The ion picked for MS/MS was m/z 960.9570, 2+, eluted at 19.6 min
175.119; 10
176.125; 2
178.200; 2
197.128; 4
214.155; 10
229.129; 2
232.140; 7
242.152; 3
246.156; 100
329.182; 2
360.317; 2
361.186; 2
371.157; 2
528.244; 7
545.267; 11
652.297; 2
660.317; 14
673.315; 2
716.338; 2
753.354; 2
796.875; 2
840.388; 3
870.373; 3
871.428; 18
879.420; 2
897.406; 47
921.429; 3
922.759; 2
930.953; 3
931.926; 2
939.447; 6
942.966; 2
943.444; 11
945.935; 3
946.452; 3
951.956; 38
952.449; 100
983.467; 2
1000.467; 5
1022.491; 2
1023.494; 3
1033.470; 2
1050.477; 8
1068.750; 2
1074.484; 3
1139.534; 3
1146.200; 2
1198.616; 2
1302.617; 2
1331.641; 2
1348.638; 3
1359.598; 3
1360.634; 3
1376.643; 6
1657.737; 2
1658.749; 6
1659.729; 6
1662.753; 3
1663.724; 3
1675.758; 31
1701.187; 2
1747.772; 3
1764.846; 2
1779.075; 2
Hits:
1. QISSGEYREPTQPSDAR: very strong, 99%
PTMs: none | Chemical formula: C79H125N25O31 | Calculated mass: 1919.8973 Da | Precursor mass error: +1.1 ppm | Intensity explained: 73% | Bonds covered: 10 of 16 | Measured neutral mass: 1919.899 Da | Order not shown by the fragments: Q1-I2, G5-E6, Y7-R8, P10-Q12, P13-S14
Annotated peaks:
175.119	y1
214.155	a2
229.129	y2-NH3
242.152	b2
246.156	y2
329.182	b3
361.186	y3
371.157	PSDA internal
528.244	y5-NH3
545.267	y5
660.317	y11 2+
716.338	y12-NH3 2+
753.354	y13 2+
796.875	y14 2+
840.388	y15 2+
871.428	y8
951.956	precursor-H2O 2+
952.449	precursor-NH3 2+
1000.467	y9
1022.491	a9
1033.470	b9-NH3
1050.477	b9
1139.534	y10-NH3
1302.617	y11-NH3
1376.643	b12
1657.737	b15-H2O
1658.749	b15-NH3
1662.753	y15-NH3
1675.758	b15

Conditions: Experimental condition: run type: standard. Fragmentation | HCD. Sample: chemically synthesised peptides.